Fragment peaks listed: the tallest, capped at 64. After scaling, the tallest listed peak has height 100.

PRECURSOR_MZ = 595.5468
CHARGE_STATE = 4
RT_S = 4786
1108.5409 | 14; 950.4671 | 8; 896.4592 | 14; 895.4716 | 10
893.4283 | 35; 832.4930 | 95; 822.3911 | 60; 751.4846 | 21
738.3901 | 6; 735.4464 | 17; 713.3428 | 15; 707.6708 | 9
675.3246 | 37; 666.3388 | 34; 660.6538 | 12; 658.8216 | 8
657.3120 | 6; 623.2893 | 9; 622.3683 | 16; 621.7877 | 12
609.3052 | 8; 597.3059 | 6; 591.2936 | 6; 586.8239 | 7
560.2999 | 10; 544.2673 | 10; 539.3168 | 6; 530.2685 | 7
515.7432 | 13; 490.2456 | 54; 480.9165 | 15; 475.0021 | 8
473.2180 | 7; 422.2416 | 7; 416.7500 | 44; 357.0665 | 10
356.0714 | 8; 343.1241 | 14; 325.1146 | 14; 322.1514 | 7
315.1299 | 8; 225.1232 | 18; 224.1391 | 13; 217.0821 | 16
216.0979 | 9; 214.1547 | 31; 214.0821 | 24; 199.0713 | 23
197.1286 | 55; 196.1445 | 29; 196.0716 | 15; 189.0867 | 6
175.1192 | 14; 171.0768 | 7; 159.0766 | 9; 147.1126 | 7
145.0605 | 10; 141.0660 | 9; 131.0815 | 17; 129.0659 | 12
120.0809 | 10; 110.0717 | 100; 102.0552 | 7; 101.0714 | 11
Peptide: QLGTGDRPQLAPDHAFGQPSMR, probability 0.90
Mods: none; Calculated mass: 2378.1550 Da; Error: +1.3 ppm; Matched intensity: 47%; Bond coverage: 10 of 21; Neutral mass: 2378.158 Da; Order not shown by the fragments: Q1-L2, G3-T4, G5-L10, P12-D13, G17-Q18, P19-M21
Labelled peaks: 101.0714: a1, 110.0717: immonium H, 120.0809: immonium F, 131.0815: internal GT-CO, 141.0660: internal GT-H2O, 159.0766: internal GT, 175.1192: y1, 214.1547: a2, 216.0979: internal GTG, 224.1391: b2-H2O, 225.1232: b2-NH3, 473.2180: y4-NH3, 490.2456: y4, 515.7432: y9^2, 560.2999: b11-H2O^2, 591.2936: precursor-NH3^4, 621.7877: y11^2, 657.3120: y12^2, 660.6538: y18^3, 666.3388: b13-H2O^2, 675.3246: y6, 713.3428: y20^3, 822.3911: y7, 893.4283: y8

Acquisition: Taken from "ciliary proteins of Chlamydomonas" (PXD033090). The specimen is from Chlamydomonas reinhardtii. The sample: strain: 21gr (CC-1690, mt+); genotype: wild type; material: cilia. Protease: trypsin. Mass spectrometer Q Exactive HF, fragmentation HCD.